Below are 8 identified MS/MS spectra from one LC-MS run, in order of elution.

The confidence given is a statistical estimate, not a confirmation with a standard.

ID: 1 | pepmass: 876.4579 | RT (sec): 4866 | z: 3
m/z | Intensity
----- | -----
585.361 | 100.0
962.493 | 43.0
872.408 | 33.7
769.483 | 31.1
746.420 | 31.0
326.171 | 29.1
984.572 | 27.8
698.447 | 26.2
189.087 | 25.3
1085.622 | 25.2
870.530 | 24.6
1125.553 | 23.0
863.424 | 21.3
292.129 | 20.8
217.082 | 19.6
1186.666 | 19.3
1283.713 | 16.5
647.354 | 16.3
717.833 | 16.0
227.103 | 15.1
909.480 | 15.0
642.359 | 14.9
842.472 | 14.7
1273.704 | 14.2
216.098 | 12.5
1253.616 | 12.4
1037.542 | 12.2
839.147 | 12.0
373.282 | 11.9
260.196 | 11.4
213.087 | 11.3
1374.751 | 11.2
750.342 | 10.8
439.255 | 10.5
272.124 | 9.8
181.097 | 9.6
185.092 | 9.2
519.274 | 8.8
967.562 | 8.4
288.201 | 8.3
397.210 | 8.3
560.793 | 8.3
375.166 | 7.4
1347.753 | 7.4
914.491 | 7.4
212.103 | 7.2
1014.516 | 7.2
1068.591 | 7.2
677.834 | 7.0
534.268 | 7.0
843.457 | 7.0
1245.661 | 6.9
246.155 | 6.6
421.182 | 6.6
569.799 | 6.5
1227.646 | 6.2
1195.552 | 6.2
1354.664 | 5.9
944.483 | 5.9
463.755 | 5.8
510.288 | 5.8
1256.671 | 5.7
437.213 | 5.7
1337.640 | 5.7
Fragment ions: y2 260.196 | y3 373.282 | y5 585.361 | y6 698.447 | y7 769.483 | y8 870.530 | y9 984.572 | y10 1085.622 | y11 1186.666 | y12 1273.704 | y13 1374.751 | b2 217.082 | b7 750.342 | b8 863.424 | b9 962.493 | b10 1125.553 | b11 1253.616 | b12 1354.664 | b12++ 677.834 | y10-NH3 1068.591 | y12-NH3 1256.671 | b9-H2O 944.483 | b12-NH3 1337.640 | a2 189.087 | int. PD-CO 185.092 | int. PD 213.087 | int. TN 216.098 | int. EP 227.103 | int. YQ 292.129 | int. LPD 326.171 | int. ALPD 397.210 | int. PGEH 421.182 | int. GEHL 437.213 | int. LPDI 439.255 | int. PGEHL 534.268 | int. PGEHLL 647.354
Call: SEPGEHLLVYQTSTTNTALPDILK (confident, 99%)

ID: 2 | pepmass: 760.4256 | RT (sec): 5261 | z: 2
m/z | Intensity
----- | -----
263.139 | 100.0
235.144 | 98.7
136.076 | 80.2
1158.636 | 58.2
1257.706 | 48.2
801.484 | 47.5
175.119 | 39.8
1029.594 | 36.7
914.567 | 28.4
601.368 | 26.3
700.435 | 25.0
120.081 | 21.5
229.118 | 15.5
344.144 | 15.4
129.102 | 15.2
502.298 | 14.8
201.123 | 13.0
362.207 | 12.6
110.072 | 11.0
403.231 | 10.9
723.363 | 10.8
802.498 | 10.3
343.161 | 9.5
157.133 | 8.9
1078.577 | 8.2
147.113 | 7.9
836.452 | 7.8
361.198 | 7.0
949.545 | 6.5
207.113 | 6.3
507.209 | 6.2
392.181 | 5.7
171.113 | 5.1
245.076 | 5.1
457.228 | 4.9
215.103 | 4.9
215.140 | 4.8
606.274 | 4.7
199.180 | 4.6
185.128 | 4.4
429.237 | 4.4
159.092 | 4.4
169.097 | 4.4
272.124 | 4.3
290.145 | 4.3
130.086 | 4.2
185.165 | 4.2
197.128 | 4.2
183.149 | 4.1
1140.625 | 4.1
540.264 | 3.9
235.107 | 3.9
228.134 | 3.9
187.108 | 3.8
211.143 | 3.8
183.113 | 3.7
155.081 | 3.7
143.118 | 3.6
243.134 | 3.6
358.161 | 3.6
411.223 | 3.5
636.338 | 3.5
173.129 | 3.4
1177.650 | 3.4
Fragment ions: y1 175.119 | y2 290.145 | y3 403.231 | y4 502.298 | y5 601.368 | y6 700.435 | y7 801.484 | y8 914.567 | y9 1029.594 | y10 1158.636 | y11 1257.706 | b2 263.139 | b3 362.207 | b5 606.274 | y10-H2O 1140.625 | a2 235.144 | int. TV-CO 173.129 | int. TV-H2O 183.113 | int. LT-H2O 197.128 | int. TV 201.123 | int. LT 215.140 | int. VE 229.118 | int. ED 245.076 | int. VED 344.144 | int. EDL 358.161 | int. YVE 392.181 | int. DLTV 429.237 | int. VEDL 457.228 | int. YVED 507.209 | immonium Y 136.076
Call: VYVEDLTVVVLDR (confident, 99%)

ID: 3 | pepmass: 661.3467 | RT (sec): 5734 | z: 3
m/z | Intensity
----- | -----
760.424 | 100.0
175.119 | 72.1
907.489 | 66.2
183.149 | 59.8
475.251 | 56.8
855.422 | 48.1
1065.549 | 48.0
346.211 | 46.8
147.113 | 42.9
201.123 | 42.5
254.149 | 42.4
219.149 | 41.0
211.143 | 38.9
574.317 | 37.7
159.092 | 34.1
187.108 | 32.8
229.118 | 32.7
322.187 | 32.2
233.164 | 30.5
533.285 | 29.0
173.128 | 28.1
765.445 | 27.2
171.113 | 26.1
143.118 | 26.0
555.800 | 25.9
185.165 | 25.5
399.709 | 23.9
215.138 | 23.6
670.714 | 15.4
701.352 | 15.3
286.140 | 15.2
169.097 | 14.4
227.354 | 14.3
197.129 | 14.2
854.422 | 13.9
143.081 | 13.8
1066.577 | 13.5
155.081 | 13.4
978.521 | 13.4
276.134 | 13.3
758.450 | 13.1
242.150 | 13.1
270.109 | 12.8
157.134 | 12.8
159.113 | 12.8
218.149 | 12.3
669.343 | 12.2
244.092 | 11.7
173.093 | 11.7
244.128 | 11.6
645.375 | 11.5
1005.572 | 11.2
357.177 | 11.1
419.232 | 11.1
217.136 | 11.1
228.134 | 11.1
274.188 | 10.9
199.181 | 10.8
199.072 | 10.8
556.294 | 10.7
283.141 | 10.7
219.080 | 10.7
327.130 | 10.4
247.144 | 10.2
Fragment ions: y1 147.113 | y2 218.149 | y4 346.211 | y5 475.251 | y6 574.317 | y8 760.424 | y9 907.489 | y10 978.521 | b4 419.232 | y2-NH3 201.123 | b3-H2O 254.149 | int. LGA 242.150 | int. GAD 244.092 | int. VEG 286.140 | int. LGAD 357.177
Call: GTIFQLGADTAFVSVEGAAK (probable, 90%)

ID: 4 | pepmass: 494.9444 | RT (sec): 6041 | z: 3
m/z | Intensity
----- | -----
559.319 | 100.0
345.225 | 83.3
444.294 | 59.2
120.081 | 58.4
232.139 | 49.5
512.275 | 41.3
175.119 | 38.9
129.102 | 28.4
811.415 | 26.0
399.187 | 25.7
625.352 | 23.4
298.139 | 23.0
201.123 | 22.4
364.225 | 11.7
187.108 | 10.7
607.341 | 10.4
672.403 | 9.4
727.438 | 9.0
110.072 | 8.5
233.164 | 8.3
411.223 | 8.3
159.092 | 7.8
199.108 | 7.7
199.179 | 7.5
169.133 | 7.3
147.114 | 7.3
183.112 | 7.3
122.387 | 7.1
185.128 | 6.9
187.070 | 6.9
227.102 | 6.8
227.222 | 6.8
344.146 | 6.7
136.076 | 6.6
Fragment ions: y1 175.119 | y2 232.139 | y3 345.225 | y4 444.294 | y5 559.319 | y6 672.403 | b2 199.108 | b4 399.187 | b5 512.275 | b6 625.352 | b8 811.415 | b6-H2O 607.341 | int. AL 185.128 | int. AD 187.070 | int. PE 227.102 | int. PEA 298.139 | int. DLD 344.146 | int. PEAL 411.223
Call: TPEALLADLDVLGR (confident, 99%)

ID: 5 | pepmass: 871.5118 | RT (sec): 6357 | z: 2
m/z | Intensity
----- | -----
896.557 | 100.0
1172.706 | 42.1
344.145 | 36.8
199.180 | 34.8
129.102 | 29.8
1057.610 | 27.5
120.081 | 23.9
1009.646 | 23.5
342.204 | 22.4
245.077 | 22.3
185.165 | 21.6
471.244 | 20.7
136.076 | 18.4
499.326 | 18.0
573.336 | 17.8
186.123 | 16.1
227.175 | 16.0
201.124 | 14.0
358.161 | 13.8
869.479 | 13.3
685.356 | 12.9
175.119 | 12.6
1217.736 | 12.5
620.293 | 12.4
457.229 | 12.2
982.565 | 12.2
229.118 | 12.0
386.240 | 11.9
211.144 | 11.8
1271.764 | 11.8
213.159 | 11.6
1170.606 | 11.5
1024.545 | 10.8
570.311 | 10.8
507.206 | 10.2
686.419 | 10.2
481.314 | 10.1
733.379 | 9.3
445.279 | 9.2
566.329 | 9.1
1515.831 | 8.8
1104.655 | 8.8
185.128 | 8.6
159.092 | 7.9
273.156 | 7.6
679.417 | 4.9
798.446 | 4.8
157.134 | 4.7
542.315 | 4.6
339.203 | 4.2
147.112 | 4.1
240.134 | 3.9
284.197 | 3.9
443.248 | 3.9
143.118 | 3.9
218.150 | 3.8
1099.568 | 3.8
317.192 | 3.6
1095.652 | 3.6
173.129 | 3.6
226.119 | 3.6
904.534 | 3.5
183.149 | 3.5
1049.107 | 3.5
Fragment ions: y1 147.112 | y2 218.150 | y4 445.279 | y6 573.336 | y7 686.419 | y9 896.557 | y10 1009.646 | y11 1172.706 | y12 1271.764 | y14 1515.831 | b2 227.175 | b3 342.204 | b4 471.244 | b5 570.311 | b6 733.379 | y1-H2O 129.102 | y2-NH3 201.124 | a2 199.180 | a4 443.248 | a5 542.315 | int. LA-CO 157.134 | int. LP-CO 183.149 | int. LA 185.128 | int. LP 211.144 | int. ID 229.118 | int. DE 245.077 | int. LIG 284.197 | int. DEV 344.145 | int. IDE 358.161 | int. IDEV 457.229 | int. DEVY 507.206 | int. PLIGAN 566.329 | immonium Y 136.076
Call: LIDEVYLPLIGANLAK (confident, 99%)

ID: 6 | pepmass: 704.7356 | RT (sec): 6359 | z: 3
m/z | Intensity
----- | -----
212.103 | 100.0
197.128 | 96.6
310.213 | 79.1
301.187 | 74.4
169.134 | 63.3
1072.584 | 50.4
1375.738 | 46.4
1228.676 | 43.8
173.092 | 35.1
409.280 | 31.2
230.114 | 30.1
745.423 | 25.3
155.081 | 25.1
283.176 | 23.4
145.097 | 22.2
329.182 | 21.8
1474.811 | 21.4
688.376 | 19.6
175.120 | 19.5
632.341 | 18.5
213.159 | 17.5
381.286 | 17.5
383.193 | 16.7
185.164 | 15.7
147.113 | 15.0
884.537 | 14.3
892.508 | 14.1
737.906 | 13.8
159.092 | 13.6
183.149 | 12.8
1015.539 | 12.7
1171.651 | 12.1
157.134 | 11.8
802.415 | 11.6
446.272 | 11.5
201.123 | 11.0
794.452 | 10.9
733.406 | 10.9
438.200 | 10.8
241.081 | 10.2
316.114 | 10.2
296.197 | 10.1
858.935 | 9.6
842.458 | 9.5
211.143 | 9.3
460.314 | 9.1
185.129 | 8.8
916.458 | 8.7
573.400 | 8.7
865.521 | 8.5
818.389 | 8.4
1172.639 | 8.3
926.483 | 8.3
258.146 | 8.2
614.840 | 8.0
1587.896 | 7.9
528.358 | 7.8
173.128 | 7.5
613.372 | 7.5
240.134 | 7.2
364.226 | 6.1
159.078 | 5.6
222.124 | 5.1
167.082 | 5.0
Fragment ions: y1 147.113 | y4 460.314 | y5 573.400 | y10 1072.584 | y11 1171.651 | y12++ 614.840 | y13 1375.738 | y13++ 688.376 | y14 1474.811 | y14++ 737.906 | y15 1587.896 | y15++ 794.452 | y17++ 892.508 | b2 173.092 | b3 230.114 | b4 329.182 | b13 1228.676 | b2-H2O 155.081 | b3-H2O 212.103 | a2 145.097 | a4 301.187 | int. TG 159.078 | int. VP-CO 169.134 | int. LS-CO 173.128 | int. VI-CO 185.164 | int. VP 197.128 | int. LS 201.123 | int. VI 213.159 | int. TGV-H2O 240.134 | int. TGV 258.146 | int. VPV 296.197 | int. PVI 310.213 | int. VPVI 409.280 | int. PVIVFG 613.372
Call: ATGVPVIVFGVGMSSHLSLLK (confident, 99%)

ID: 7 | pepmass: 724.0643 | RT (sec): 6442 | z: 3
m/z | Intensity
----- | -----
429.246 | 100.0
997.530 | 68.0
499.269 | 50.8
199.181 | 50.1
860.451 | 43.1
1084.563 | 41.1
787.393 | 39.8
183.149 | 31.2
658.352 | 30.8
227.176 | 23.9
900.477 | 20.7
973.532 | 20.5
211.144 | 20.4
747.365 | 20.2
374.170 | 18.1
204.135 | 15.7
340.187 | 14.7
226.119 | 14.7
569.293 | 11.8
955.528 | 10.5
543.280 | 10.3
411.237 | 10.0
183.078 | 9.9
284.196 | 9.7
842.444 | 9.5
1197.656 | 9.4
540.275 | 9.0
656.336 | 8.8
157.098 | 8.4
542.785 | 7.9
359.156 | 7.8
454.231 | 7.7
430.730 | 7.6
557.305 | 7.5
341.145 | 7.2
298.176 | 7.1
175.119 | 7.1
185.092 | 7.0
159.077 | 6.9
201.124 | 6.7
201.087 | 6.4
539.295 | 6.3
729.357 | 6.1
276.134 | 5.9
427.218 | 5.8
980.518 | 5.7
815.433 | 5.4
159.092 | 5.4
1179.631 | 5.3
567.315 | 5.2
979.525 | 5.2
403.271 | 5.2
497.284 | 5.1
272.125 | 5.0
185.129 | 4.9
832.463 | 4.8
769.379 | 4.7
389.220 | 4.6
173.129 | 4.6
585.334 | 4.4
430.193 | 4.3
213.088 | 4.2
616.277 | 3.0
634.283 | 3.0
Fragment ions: y2 204.135 | y4 429.246 | y5 557.305 | y6 658.352 | y7 787.393 | y8 900.477 | y9 997.530 | y9++ 499.269 | y10 1084.563 | y10++ 542.785 | y11 1197.656 | b2 227.176 | b3 284.196 | b9 860.451 | b10 973.532 | y4-H2O 411.237 | y5-NH3 540.275 | y7-H2O 769.379 | y9-H2O 979.525 | y11-H2O 1179.631 | b9-H2O 842.444 | b10-H2O 955.528 | a2 199.181 | int. SP-CO 157.098 | int. AS 159.077 | int. LS-CO 173.129 | int. AE-H2O 183.078 | int. PL-CO 183.149 | int. SP 185.092 | int. AL 185.129 | int. AE 201.087 | int. LS 201.124 | int. PL 211.144 | int. QP 226.119 | int. AEA 272.125 | int. GFA 276.134 | int. LSP 298.176 | int. PLE 340.187 | int. ETQ-H2O 341.145 | int. ETQ 359.156 | int. LGFA 389.220 | int. SPLE 427.218 | int. PLETQ 569.293
Call: LLGFASAEALLSPLETQPQGK (confident, 99%)

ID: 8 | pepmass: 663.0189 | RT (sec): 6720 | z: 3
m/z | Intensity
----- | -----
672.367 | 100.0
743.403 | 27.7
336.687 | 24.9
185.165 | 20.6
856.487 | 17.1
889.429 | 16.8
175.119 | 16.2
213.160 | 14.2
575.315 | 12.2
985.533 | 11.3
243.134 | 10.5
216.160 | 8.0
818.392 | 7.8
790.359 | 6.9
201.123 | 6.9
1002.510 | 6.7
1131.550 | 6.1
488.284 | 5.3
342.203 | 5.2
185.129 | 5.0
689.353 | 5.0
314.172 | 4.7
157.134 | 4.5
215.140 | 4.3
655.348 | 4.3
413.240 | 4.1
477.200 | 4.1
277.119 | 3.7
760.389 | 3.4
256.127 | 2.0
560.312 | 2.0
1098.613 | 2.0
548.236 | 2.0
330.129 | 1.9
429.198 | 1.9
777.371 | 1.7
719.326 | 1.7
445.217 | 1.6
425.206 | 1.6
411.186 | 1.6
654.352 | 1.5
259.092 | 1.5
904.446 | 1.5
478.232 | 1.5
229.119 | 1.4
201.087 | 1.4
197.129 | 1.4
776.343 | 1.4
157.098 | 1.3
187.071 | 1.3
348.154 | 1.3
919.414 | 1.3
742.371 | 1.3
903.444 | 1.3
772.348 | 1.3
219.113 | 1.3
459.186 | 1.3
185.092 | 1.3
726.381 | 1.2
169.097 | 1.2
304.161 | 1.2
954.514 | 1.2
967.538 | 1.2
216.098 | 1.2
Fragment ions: y1 175.119 | y2 304.161 | y4 488.284 | y5 575.315 | y6 672.367 | y6++ 336.687 | y7 743.403 | y8 856.487 | y9 985.533 | y10 1098.613 | b2 213.160 | b3 342.203 | b4 413.240 | b5 560.312 | b6 689.353 | b7 818.392 | b8 889.429 | b9 1002.510 | b10 1131.550 | y6-H2O 654.352 | y7-NH3 726.381 | a2 185.165 | int. PS-CO 157.098 | int. AL-CO 157.134 | int. AP 169.097 | int. PS 185.092 | int. AL 185.129 | int. EA 201.087 | int. LE-CO 215.140 | int. AF 219.113 | int. LE 243.134 | int. APS 256.127 | int. EE 259.092 | int. FE 277.119 | int. LEA 314.172 | int. EEA 330.129 | int. EAF 348.154 | int. EAFE 477.200
Call: VLEAFEEALELAPSALER (confident, 99%)

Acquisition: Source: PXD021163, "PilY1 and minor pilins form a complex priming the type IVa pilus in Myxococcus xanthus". The sample derives from Myxococcus xanthus DK 1622. The study asks how PilY1 and four minor pilins contribute to type IVa pilus extension in Myxococcus xanthus. Label-free proteomics was used on whole-cell extracts of cells grown on CTT agar and on pull-downs of tagged PilY1.3 or PilW3 against tagged GFP controls, to find interaction partners within the pilus machine. Recorded for this sample: strain: DK1622 derivative. Cleavage enzyme: trypsin. Instrument of acquisition: Q Exactive.